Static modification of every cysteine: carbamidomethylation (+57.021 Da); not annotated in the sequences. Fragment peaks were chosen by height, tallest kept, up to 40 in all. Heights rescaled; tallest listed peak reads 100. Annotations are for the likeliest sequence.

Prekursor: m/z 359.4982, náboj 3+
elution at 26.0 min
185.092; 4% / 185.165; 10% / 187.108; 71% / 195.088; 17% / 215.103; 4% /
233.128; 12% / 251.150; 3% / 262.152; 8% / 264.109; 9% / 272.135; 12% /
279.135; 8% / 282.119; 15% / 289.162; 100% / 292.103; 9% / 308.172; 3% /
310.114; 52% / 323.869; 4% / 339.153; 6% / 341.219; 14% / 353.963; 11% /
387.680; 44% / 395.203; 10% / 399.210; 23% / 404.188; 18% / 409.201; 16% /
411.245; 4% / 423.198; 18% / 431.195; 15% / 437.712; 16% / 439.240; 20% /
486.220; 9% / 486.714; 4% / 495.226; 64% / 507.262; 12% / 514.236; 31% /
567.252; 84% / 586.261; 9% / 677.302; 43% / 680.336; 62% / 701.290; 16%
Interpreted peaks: int GH at 195.088, int HI at 251.150, y2-NH3 at 272.135, y2 at 289.162, int GHI at 308.172, int N(deam)GH at 310.114, y3 at 404.188, y6++ at 409.201, int N(deam)GHI at 423.198, y7++ at 437.712, y8-H2O++ at 486.220, y8-NH3++ at 486.714, y8++ at 495.226, y4 at 567.252, y5 at 680.336
Putative peptide: SN(deam)GHIYDNR, 0.99
Modifications: deamidation on N2
Mass error: +4.2 ppm
Share of listed intensity explained: 54%
Measured neutral mass: 1075.473 Da

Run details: The sample comes from Homo sapiens. Digestion protease: trypsin. Spectra were acquired by HCD fragmentation.